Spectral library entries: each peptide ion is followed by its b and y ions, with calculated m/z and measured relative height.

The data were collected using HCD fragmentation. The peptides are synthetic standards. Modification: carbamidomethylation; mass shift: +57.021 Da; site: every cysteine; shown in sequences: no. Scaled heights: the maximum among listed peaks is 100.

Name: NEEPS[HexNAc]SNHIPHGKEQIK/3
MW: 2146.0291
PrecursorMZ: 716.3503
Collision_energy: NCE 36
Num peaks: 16
147.113 7 y(1)
244.093 44 b(2)
260.197 5 y(2)
373.135 22 b(3)
388.255 5 y(3)
420.240 3 y(7)++
468.767 3 y(8)++
517.298 8 y(4)
645.393 5 y(5)
694.376 2 y(12)++
702.414 14 y(6)
839.473 7 y(7)
936.526 100 y(8)
1049.610 10 y(9)
1186.669 3 y(10)
1300.712 2 y(11)

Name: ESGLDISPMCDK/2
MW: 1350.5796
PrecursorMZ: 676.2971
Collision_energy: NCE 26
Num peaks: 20
147.113 5 y(1)
217.082 6 b(2)
262.140 5 y(2)
274.103 12 b(3)
387.187 6 b(4)
422.170 8 y(3)
483.207 2 y(8)++
502.214 10 b(5)
539.749 2 y(9)++
553.211 3 y(4)
611.776 1 y(11)++
615.298 7 b(6)
650.264 56 y(5)
702.330 3 b(7)
737.296 100 y(6)
850.380 32 y(7)
965.407 59 y(8)
1078.491 5 y(9)
1135.512 16 y(10)
1222.544 2 y(11)

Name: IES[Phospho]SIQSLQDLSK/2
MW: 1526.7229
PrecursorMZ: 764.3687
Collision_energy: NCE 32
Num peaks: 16
147.113 15 y(1)
234.145 32 y(2)
243.134 31 b(2)
347.229 17 y(3)
410.132 11 b(3)
459.748 3 y(8)++
462.256 29 y(4)
497.164 4 b(4)
590.314 31 y(5)
610.248 3 b(5)
703.398 27 y(6)
790.430 100 y(7)
918.489 85 y(8)
1031.573 20 y(9)
1118.605 16 y(10)
1285.604 15 y(11)

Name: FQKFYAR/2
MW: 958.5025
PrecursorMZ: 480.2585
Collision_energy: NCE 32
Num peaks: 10
175.119 20 y(1)
246.156 8 y(2)
276.134 13 b(2)
342.695 5 y(5)++
406.724 1 y(6)++
409.219 24 y(3)
551.298 2 b(4)
556.288 76 y(4)
684.383 100 y(5)
812.441 9 y(6)

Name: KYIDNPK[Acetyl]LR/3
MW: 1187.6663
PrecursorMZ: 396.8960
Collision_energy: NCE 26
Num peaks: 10
175.119 13 y(1)
278.184 100 y(4)++
288.203 52 y(2)
292.166 5 b(2)
405.250 9 b(3)
458.309 39 y(3)
520.277 18 b(4)
555.361 35 y(4)
634.320 5 b(5)
731.372 5 b(6)

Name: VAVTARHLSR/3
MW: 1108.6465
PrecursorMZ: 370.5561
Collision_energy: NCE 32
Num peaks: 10
171.113 16 b(2)
175.119 19 y(1)
256.651 2 y(4)++
262.151 4 y(2)
370.220 8 y(6)++
375.235 5 y(3)
420.744 31 y(7)++
470.278 64 y(8)++
505.796 100 y(9)++
512.294 13 y(4)

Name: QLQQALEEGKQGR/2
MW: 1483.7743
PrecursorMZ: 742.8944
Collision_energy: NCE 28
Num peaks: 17
232.140 30 y(2)
242.150 40 b(2)
360.199 40 y(3)
370.208 50 b(3)
498.267 20 b(4)
545.315 60 y(5)
558.294 20 y(10)++
569.304 20 b(5)
622.323 80 y(11)++
674.358 60 y(6)
678.865 40 y(12)++
682.388 10 b(6)
803.401 100 y(7)
916.485 100 y(8)
987.522 90 y(9)
1115.580 80 y(10)
1243.639 50 y(11)

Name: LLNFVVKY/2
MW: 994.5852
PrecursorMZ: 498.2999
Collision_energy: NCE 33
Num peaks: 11
182.081 78 y(1)
227.175 77 b(2)
310.176 91 y(2)
341.218 23 b(3)
409.245 39 y(3)
488.287 14 b(4)
508.313 17 y(4)
587.355 62 b(5)
655.381 22 y(5)
769.424 100 y(6)
882.508 33 y(7)

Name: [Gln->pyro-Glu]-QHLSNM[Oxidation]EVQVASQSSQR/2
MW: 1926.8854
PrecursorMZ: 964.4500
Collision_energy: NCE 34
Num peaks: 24
175.119 10 y(1)
249.098 100 b(2)
303.178 4 y(2)
362.182 41 b(3)
390.210 7 y(3)
449.214 17 b(4)
477.242 17 y(4)
563.257 18 b(5)
605.300 9 y(5)
692.332 32 y(6)
710.293 14 b(6)
763.369 55 y(7)
839.335 21 b(7)
862.438 33 y(8)
938.404 11 b(8)
990.496 52 y(9)
1066.462 9 b(9)
1089.565 29 y(10)
1165.531 5 b(10)
1218.607 21 y(11)
1236.568 2 b(11)
1365.643 5 y(12)
1479.686 4 y(13)
1566.718 6 y(14)

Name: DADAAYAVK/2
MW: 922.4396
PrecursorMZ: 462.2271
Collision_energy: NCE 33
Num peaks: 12
147.113 28 y(1)
187.071 100 b(2)
246.181 31 y(2)
302.098 40 b(3)
317.218 30 y(3)
373.135 7 b(4)
444.173 3 b(5)
480.282 34 y(4)
551.319 39 y(5)
622.356 45 y(6)
737.383 80 y(7)
808.420 2 y(8)